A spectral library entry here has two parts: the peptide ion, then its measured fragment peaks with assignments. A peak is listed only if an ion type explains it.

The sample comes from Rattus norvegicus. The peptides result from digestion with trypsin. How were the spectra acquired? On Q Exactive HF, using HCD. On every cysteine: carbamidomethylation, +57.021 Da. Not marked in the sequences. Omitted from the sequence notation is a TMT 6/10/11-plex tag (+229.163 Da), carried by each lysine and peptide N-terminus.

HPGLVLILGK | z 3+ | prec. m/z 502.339
[
110.0717=14 <imm H>
230.1707=29 <cleaved tag>
261.1556=14 <b3^2>
317.6981=44 <b4^2>
339.2366=6 <a1>
367.2312=100 <b1>
376.2762=49 <y1>
423.7751=20 <b6^2>
433.2981=95 <y2>
521.3057=8 <b3>
546.3824=63 <y3>
556.3658=5 <b9-H2O^2>
634.3896=22 <b4>
659.4683=21 <y4>
733.4597=24 <b5>
772.5543=7 <y5>
846.5471=18 <b6>
]
Posterior probability: 99%

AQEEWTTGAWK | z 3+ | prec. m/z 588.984
[
101.0712=8 <imm Q>
102.0555=19 <imm E>
159.0769=7 <internal-TG>
159.0918=76 <imm W>
230.1708=53 <cleaved tag>
273.1679=11 <y2-NH3^2>
301.2049=9 <b1>
376.2764=100 <y1>
429.2670=7 <b2>
558.3081=23 <b3>
562.3564=65 <y2>
633.3937=20 <y3>
672.4069=13 <y4-H2O>
673.3814=7 <y4-NH3>
687.3535=68 <b4>
690.4136=35 <y4>
791.4681=18 <y5>
873.4247=19 <b5>
956.4651=9 <b6-H2O>
974.4690=7 <b6>
]
Posterior probability: 99%

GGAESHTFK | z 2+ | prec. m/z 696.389
[
110.0719=16 <imm H>
120.0815=11 <imm F>
230.1706=100 <cleaved tag>
376.2768=26 <y1>
523.3447=15 <y2>
544.2928=26 <b4>
624.3938=19 <y3>
631.3242=11 <b5>
687.3857=31 <precursor-H2O^2>
761.4507=13 <y4>
768.3921=16 <b6>
848.4866=18 <y5>
869.4294=12 <b7>
1016.5075=11 <b8>
]
Posterior probability: 99%

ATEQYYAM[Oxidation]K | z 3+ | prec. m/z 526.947
[
101.0715=20 <imm Q>
136.0759=100 <imm Y>
230.1710=27 <cleaved tag>
273.2114=5 <a1>
301.2056=4 <b1>
376.2760=27 <y1>
402.2532=5 <b2>
523.3173=10 <y2>
530.3503=22 <y3-CH4SO>
531.2896=14 <b3>
631.3594=4 <a4>
659.3560=45 <b4>
693.4123=11 <y4-CH4SO>
757.4051=4 <y4>
822.4187=20 <b5>
]
Posterior probability: 99%

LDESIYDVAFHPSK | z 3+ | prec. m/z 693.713
[
110.0718=86 <imm H>
120.0812=20 <imm F>
136.0758=22 <imm Y>
230.1708=41 <cleaved tag>
340.2074=7 <y4-H2O^2>
349.2155=10 <y4^2>
376.2761=58 <y1>
458.2825=8 <b2>
463.3106=12 <y2>
560.3616=100 <y3>
787.4406=22 <b5>
1065.5322=32 <b7>
1235.6366=20 <b9>
1382.6943=13 <b10>
]
Posterior probability: 99%